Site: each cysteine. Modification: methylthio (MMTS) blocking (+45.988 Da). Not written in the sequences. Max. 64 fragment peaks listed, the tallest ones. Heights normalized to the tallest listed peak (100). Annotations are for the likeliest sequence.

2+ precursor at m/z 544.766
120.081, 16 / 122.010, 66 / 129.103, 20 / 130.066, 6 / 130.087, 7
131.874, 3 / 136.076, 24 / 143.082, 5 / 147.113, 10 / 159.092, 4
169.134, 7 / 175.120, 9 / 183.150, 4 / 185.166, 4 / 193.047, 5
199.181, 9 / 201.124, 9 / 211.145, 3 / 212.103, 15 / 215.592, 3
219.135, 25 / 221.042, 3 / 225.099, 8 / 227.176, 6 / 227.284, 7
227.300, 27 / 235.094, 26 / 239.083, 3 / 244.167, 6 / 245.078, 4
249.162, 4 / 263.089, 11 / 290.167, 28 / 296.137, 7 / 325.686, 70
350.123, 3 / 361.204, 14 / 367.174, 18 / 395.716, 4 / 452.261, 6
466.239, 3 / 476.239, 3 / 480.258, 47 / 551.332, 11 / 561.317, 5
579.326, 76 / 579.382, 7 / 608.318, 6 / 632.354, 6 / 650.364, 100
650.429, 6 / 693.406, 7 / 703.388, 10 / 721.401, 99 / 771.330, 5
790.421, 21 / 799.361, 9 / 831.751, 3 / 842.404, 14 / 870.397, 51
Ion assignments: b7 at 650.364 | b8 at 721.401 | b6 at 579.326 | b7++ at 325.686 | b9 at 870.397 | b5 at 480.258 | b6++ at 290.167 | int CI-CO at 235.094 | y2 at 219.135 | b4 at 367.174 | b8++ at 361.204 | a9 at 842.404 | a6 at 551.332 | int CI at 263.089 | b8-H2O at 703.388 | y2-H2O at 201.124 | b2 at 225.099 | a8 at 693.406 | b3 at 296.137 | b7-H2O at 632.354 | a5 at 452.261 | int AC-CO at 193.047 | b6-H2O at 561.317 | int AA at 143.082 | y3-H2O at 350.123 | int AC at 221.042
Candidate sequences:
  HSAALVAACIS [0.99]
PTMs: only the fixed ones; Elemental formula: C45H77N13O14S2; Calculated mass: 1087.5154 Da; Share of listed intensity explained: 66%; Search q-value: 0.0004; Specificity: one end was not made by the enzyme; Order taken from the database: H1-S2, I10-S11

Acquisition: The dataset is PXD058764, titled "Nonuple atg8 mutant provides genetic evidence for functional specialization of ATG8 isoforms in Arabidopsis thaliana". This sample is of Arabidopsis thaliana origin. Sample details: strain: Col-0; material: seedlings, 7-day-old; extract: streptavidin pull-down of biotinylated proteins, on-bead trypsin digest. Digested with trypsin. Peptides were fragmented with HCD and the spectra were recorded on Orbitrap Exploris 480.